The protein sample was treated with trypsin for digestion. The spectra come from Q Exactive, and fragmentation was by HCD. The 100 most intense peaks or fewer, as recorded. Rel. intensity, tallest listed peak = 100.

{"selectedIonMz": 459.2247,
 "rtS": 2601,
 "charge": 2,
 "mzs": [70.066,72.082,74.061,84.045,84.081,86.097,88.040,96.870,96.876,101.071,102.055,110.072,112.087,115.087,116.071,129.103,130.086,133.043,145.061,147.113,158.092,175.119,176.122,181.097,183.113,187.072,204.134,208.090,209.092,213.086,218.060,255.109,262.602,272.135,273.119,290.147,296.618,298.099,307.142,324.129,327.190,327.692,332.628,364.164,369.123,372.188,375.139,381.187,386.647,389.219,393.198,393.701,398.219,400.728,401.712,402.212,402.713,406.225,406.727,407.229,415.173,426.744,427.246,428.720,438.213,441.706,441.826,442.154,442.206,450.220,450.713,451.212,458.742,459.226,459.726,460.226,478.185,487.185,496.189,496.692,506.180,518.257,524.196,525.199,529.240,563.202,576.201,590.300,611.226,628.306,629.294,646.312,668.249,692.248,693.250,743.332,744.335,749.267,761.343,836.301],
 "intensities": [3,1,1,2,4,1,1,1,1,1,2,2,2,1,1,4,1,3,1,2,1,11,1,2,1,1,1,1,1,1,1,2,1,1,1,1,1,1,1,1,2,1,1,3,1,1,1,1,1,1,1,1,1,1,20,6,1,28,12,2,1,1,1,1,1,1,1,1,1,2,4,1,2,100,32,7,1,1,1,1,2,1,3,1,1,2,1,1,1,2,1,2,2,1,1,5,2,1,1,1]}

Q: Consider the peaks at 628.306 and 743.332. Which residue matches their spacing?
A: The separation is 115.026, consistent with aspartate (D) at residue mass 115.027.

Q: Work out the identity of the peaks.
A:
- y1, 175.12
- y2, 290.15
- y3, 389.22
- y4, 518.26
- y5, 646.31
- y6++, 401.71
- b2, 272.14
- b4, 529.24
- b5, 628.31
- b6, 743.33
- y1-NH3, 158.09
- y2-NH3, 273.12
- y3-NH3, 372.19
- y5-NH3, 629.29
- y6-NH3++, 393.20
- b2-NH3, 255.11
- a1, 88.04
- p-H2O++, 450.22
- p-NH3++, 450.71
- p++, 459.23
- imm(V), 72.08
- imm(E-H2O), 84.05
- imm(Q), 101.07
- imm(E), 102.06
- imm(R-NH3), 112.09
- y1 isotope, 176.12
- y6-NH3++ isotope, 393.70
- y6++ isotope, 402.21
- y6++ 2nd isotope, 402.71
- p-NH3++ isotope, 451.21
- p++ isotope, 459.73
- p++ 2nd isotope, 460.23
- b6 isotope, 744.34

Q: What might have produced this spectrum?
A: DRQEVDR
Chance of being right: 99%

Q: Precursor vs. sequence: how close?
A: Theory gives m/z 459.2254; the error is then -1.5 ppm.

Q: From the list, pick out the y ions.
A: y1, y2, y3, y4, y5 and y6.

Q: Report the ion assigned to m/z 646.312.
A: Ion y5 is the peak at m/z 646.312: the last 5 residues (QEVDR), charge 1+.

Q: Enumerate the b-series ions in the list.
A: b2, b4, b5 and b6.